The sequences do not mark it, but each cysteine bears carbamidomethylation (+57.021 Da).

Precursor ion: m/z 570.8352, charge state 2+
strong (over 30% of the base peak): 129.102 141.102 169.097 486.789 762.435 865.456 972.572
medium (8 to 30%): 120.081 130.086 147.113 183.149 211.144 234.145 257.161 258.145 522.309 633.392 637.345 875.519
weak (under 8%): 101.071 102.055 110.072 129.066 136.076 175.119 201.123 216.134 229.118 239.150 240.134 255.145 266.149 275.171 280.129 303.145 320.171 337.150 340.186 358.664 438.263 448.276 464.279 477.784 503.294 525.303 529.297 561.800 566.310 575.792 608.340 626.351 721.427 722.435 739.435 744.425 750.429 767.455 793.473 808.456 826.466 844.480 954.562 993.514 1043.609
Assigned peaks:
Imm-Q	101.07
y1-18	129.10
y1-17	130.09
a2	141.10
y1	147.11
b2	169.10
int. TV	201.12
y2-18	216.13
y2	234.15
b3	266.15
y8^2+	438.26
y9-18^2+	477.78
y9^2+	486.79
y10^2+	522.31
b6	608.34
int. PQLTVS	626.35
y8	875.52
y9-18	954.56
y9	972.57
y10	1043.61
Best candidate: PAPQLTVSLSK (50%); or PAPLQTVSLSK (50%)
The order of two neighbouring residues is in doubt.

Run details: Protease: trypsin. Which instrument? Q Exactive HF-X.